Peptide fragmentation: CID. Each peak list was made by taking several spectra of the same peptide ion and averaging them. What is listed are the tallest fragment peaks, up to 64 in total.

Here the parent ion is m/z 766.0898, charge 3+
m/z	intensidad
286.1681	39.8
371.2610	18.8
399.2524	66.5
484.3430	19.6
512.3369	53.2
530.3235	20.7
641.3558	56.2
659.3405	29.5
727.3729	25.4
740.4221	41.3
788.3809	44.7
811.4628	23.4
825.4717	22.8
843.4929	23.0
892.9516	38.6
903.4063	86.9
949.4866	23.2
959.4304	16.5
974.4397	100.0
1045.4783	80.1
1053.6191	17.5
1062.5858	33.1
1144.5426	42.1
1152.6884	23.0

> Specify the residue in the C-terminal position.
Arginine [R].

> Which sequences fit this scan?
TALLLPFSPIVVAADENEQIR, 99%

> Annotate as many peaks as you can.
286.17 -> b3; 371.26 -> a4; 399.25 -> b4; 484.34 -> a5; 512.34 -> b5; 641.36 -> PFSPIV internal; 659.34 -> y5; 727.37 -> y13++; 788.38 -> y6; 825.47 -> b8-H2O; 843.49 -> b8; 892.95 -> y16++; 903.41 -> y7; 949.49 -> y17++; 974.44 -> y8; 1045.48 -> y9; 1053.62 -> b10; 1062.59 -> y19++; 1144.54 -> y10; 1152.69 -> b11

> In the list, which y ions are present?
y5, y6, y7, y8, y9, y10, y13, y16, y17 and y19.

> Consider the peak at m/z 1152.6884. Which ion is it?
The signal at m/z 1152.6884 corresponds to b11, namely the first 11 residues (TALLLPFSPIV), charge 1+.